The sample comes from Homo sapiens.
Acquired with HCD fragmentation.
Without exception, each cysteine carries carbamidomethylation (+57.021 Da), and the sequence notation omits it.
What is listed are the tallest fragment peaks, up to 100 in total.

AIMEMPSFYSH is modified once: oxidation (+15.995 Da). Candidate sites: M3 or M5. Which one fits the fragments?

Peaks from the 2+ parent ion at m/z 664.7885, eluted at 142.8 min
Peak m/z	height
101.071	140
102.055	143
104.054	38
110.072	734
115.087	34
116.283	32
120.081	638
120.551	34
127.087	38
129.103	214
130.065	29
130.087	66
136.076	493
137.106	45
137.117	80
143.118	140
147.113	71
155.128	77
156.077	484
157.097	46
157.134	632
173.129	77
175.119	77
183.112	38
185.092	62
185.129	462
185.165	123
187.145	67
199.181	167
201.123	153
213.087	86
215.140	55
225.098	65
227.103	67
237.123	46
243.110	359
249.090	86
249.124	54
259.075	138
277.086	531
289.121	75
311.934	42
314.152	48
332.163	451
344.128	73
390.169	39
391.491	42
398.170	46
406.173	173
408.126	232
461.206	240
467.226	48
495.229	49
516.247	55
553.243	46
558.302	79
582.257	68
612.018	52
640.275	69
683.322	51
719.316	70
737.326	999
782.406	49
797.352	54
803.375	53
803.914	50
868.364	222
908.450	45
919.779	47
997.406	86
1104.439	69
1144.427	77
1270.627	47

So it is M3: AIM(ox)EMPSFYSH. The signal assigned to b3 at 332.163, b4 at 461.206 and y7 at 868.364 is compatible with M3 and not with M5.

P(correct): 99%
Annotation:
ion	m/z
y1	156.077
y2	243.110
y3	406.173
y4	553.243
y5	640.275
y6	737.326
y7	868.364
y8	997.406
y9	1144.427
b2	185.129
b3	332.163
b4	461.206
y2-H2O	225.098
y6-H2O	719.316
b3-H2O	314.152
a2	157.134
int PS-CO	157.097
int PS	185.092
int M(ox)E-CO	249.090
int M(ox)E-H2O	259.075
int M(ox)E	277.086
int IM(ox)E	390.169
int SFY	398.170
int M(ox)EM	408.126
int PSFYS	582.257
Imm-E	102.055
Imm-M	104.054
Imm-H	110.072
Imm-F	120.081
Imm-Y	136.076